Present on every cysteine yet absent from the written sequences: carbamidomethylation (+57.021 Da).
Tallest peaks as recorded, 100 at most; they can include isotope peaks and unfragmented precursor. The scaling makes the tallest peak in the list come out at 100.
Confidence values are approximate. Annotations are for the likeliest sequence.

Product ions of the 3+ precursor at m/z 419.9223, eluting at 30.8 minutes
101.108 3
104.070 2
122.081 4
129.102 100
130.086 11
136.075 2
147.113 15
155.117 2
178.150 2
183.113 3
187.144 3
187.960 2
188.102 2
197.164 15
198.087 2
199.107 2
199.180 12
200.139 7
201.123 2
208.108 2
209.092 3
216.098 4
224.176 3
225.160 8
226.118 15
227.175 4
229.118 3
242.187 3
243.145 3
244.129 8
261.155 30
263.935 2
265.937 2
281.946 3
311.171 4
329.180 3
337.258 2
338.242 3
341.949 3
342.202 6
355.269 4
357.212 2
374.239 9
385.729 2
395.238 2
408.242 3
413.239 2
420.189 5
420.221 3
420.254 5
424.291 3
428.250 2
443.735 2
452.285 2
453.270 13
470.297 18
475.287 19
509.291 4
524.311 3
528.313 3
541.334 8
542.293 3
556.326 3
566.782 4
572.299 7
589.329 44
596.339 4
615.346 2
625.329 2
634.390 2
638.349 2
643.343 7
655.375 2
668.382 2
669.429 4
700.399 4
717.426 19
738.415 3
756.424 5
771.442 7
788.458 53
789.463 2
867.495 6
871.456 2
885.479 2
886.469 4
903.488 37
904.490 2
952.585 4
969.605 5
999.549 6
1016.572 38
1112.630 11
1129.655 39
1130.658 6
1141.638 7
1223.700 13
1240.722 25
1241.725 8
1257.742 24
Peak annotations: {"147.11": "y1 +K", "261.16": "y2 +N", "374.24": "y3 +I", "475.29": "y4 +T", "589.33": "y5 +N", "717.43": "y6 +K", "788.46": "y7 +A", "903.49": "y8 +D", "1016.57": "y9 +L", "1129.66": "y10 +L", "242.19": "b2 +KL", "355.27": "b3 +L", "470.30": "b4 +D", "541.33": "b5 +A", "669.43": "b6 +K", "556.33": "b10++", "129.10": "y1-H2O", "130.09": "y1-NH3", "243.15": "y2-H2O", "244.13": "y2-NH3", "357.21": "y3-NH3", "572.30": "y5-NH3", "700.40": "y6-NH3", "771.44": "y7-NH3", "385.73": "y7-H2O++", "885.48": "y8-H2O", "886.47": "y8-NH3", "443.74": "y8-NH3++", "999.55": "y9-NH3", "1112.63": "y10-NH3", "224.18": "b2-H2O", "225.16": "b2-NH3", "337.26": "b3-H2O", "338.24": "b3-NH3", "452.29": "b4-H2O", "453.27": "b4-NH3", "524.31": "b5-NH3", "867.50": "b8-NH3", "101.11": "a1", "188.10": "internal NT-CO", "198.09": "internal NT-H2O", "199.18": "internal LL-CO", "200.14": "internal AK", "201.12": "internal LD-CO", "216.10": "internal NT", "227.18": "internal LL", "229.12": "internal LD", "311.17": "internal NTI-H2O", "329.18": "internal NTI", "342.20": "internal LLD", "413.24": "internal LLDA", "428.25": "internal LDAK", "789.46": "y7 isotope", "904.49": "y8 isotope", "1130.66": "y10 isotope"}
Best match: KLLDAKNTINK
Confidence: confident
Formula: C55H100N16O17 | Theoretical neutral mass: 1256.7452 Da | Mass error: -0.1 ppm | Intensity explained: 74% | Protein: Tight junction-associated protein 1 (TJAP1, Q5JTD0) | Position in protein: 150-160 | Species: Homo sapiens | Neutral mass: 1256.745 Da | Order not shown by the fragments: none

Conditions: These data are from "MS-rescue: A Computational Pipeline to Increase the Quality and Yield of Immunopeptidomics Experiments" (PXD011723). Species of origin: Homo sapiens. Recorded for this sample: strain: Jurkat; material: cells; health: T-cell acute lymphoblastic leukemia; treatment: lysis with Triton X-100; dose: 0.113% (w/v); detergent concentration: high relative to critical micelle concentration; extract: HLA class I immunoprecipitation (W6/32); fraction: pooled even fractions. Protease treatment was omitted before the peptides were measured. What were the spectra measured on? Orbitrap Fusion Lumos.